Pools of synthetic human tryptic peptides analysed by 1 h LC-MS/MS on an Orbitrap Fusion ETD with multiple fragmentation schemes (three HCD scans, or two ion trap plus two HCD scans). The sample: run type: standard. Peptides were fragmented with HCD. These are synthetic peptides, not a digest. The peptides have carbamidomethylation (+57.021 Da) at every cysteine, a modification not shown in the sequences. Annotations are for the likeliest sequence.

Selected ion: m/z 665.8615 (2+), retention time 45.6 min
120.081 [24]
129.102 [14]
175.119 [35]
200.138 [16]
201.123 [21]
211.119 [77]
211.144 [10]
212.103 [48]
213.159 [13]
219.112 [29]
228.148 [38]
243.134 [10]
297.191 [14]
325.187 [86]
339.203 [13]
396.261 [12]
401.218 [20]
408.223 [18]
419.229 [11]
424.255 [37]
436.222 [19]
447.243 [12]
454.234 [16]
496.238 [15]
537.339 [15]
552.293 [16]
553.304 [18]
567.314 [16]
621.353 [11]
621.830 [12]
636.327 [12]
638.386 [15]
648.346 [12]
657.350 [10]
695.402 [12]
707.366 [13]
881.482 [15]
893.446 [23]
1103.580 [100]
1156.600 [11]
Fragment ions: 1103.58 (y8), 211.12 (b2-17), 228.15 (b2), 175.12 (y1), 120.08 (imm F), 893.45 (y6), 552.29 (y8^2+), 881.48 (b7), 707.37 (y5), 339.20 (b6-18^2+), 695.40 (b6), 621.83 (y9-17^2+), 636.33 (y4), 1156.60 (b9), 657.35 (p-17^2+), 211.14 (internal PL)
Interpretation: ARPLWAWFQR
How sure: confident, 99%
PTMs: none
Calculated monoisotopic mass: 1329.7095 Da
Mass error: -0.8 ppm
Explained intensity: 46%
Neutral mass: 1329.708 Da